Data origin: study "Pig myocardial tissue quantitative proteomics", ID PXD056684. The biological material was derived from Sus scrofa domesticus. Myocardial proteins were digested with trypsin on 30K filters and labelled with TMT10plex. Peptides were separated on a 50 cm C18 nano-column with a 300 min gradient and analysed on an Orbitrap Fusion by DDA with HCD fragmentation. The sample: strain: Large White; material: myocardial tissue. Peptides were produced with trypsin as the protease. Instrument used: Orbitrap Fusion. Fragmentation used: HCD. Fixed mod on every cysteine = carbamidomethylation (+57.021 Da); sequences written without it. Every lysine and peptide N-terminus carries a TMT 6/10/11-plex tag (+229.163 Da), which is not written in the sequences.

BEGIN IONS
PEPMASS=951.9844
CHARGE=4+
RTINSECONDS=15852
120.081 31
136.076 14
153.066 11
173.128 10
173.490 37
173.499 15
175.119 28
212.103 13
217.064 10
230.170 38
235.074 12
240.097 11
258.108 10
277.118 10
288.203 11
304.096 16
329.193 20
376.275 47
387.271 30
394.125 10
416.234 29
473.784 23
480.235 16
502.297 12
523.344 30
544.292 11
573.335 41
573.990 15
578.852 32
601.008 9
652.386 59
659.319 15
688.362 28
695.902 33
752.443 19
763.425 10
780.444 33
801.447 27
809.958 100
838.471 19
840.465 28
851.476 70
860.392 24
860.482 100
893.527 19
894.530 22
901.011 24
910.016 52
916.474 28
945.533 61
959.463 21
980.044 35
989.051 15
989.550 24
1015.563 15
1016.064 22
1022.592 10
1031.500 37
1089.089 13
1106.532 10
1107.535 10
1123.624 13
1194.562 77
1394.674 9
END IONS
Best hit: TEEKPIFSLDTVASAESM(ox)SIYDDIDADVLR (almost certain, 99%)
Modifications: oxidation on M18
Elemental formula: C160[13C]8H268N36[15N]2O59S
Precursor mass error: +0.4 ppm
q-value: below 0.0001
Observed mass: 3803.908 Da
Order not fixed by the main ion series: T1-K4, P5-I6, A15-E16, S17-M18, S19-I20
Annotated peaks:
175.119,y1
288.203,y2
387.271,y3
502.297,y4
573.335,y5
688.362,y6
801.447,y7
916.474,y8
1031.500,y9
1194.562,y10
1394.674,y12
473.784,b4(2+)
578.852,b6(2+)
652.386,b7(2+)
695.902,b8(2+)
752.443,b9(2+)
809.958,b10(2+)
860.482,b11(2+)
910.016,b12(2+)
945.533,b13(2+)
989.051,b14(2+)
1089.089,b16(2+)
851.476,b11-H2O(2+)
901.011,b12-H2O(2+)
980.044,b14-H2O(2+)
1015.563,b15-H2O(2+)
1016.064,b15-NH3(2+)
217.064,internal SM(ox)-H2O
235.074,internal SM(ox)
394.125,internal YDD
120.081,F immonium
136.076,Y immonium
230.170,intact tag
989.550,b14(2+)+i